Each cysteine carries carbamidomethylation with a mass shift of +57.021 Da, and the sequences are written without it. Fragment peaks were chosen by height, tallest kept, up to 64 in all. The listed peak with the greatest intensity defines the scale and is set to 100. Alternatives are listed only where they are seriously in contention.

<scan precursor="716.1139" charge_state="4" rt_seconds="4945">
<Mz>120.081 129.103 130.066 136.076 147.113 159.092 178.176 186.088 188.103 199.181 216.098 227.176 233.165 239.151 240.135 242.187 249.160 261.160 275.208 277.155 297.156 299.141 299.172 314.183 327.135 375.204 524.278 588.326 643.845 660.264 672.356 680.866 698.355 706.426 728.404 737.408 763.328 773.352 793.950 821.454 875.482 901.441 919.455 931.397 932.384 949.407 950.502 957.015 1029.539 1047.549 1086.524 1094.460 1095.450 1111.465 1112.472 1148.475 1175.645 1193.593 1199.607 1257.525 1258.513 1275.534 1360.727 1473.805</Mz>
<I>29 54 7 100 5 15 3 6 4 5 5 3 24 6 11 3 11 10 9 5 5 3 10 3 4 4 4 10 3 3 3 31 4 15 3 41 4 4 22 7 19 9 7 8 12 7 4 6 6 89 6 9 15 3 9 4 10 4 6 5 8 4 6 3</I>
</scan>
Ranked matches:
  FLNTN[+0.9840]GDWYYILGQKPEDGGGFLKK (95%)
Explained intensity: 90%
Backbone bonds with an ion: 16 of 24
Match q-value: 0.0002
Measured neutral mass: 2860.426 Da
Residues whose order the peaks leave open: F1-L2, N5-D7, G13-Q14, G19-L23
Explained peaks:
- 147.113: y1
- 275.208: y2
- 706.426: y7
- 821.454: y8
- 950.502: y9
- 1047.549: y10
- 524.278: y10++
- 1175.645: y11
- 588.326: y11++
- 1360.727: y13
- 680.866: y13++
- 1473.805: y14
- 737.408: y14++
- 793.950: y15++
- 875.482: y16++
- 957.015: y17++
- 1193.593: y21++
- 261.160: b2
- 375.204: b3
- 763.328: b7
- 949.407: b8
- 1112.472: b9
- 1275.534: b10
- 129.103: y1-H2O
- 1029.539: y10-H2O
- 643.845: y12-NH3++
- 672.356: y13-NH3++
- 728.404: y14-H2O++
- 931.397: b8-H2O
- 932.384: b8-NH3
- 1094.460: b9-H2O
- 1095.450: b9-NH3
- 1257.525: b10-H2O
- 1258.513: b10-NH3
- 233.165: a2
- 186.088: internal GQ
- 188.103: internal NT-CO
- 199.181: internal IL-CO
- 216.098: internal NT
- 227.176: internal IL
- 242.187: internal LK
- 249.160: internal YI-CO
- 277.155: internal YI
- 299.141: internal YY-CO
- 299.172: internal LGQ
- 314.183: internal GQK
- 327.135: internal YY
- 120.081: imm(F)
- 136.076: imm(Y)
- 159.092: imm(W)

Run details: enzyme=trypsin. The instrument was Orbitrap Fusion Lumos, and the fragmentation method was HCD.